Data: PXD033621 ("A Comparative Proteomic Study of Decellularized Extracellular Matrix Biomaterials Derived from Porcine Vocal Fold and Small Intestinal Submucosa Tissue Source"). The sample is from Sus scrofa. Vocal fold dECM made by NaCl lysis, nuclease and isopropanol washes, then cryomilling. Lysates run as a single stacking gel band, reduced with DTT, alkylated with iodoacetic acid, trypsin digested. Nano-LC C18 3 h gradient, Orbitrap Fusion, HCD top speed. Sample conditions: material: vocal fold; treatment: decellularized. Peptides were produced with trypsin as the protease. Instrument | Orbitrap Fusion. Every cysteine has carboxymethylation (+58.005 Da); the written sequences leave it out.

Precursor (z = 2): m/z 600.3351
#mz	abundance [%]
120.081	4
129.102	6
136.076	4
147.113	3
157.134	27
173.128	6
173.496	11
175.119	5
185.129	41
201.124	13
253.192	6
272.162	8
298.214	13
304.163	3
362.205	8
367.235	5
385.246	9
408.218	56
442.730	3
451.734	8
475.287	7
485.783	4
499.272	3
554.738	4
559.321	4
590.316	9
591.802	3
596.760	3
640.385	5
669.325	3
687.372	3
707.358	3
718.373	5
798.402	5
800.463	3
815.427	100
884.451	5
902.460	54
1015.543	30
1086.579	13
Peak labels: 815.43 = y7 | 408.22 = y7(2+) | 902.46 = y8 | 185.13 = b2 | 1015.54 = y9 | 157.13 = a2 | 201.12 = int LS | 1086.58 = y10 | 298.21 = b3 | 385.25 = b4 | 590.32 = y5 | 451.73 = y8(2+) | 272.16 = int ALS | 362.21 = y3 | 475.29 = y4 | 173.13 = int LS-CO | 129.10 = y1-H2O | 718.37 = y6 | 367.24 = b4-H2O | 798.40 = y7-NH3 | 884.45 = y8-H2O | 442.73 = y8-H2O(2+) | 669.33 = int PQDINT | 499.27 = y9-H2O(2+) | 147.11 = y1
Call: IALSPQDINTK - 99%
Mods: none
Formula: C52H90N14O18
Precursor mass error: -0.1 ppm
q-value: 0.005
Measured neutral mass: 1198.656 Da
Order not fixed by the main ion series: N9-T10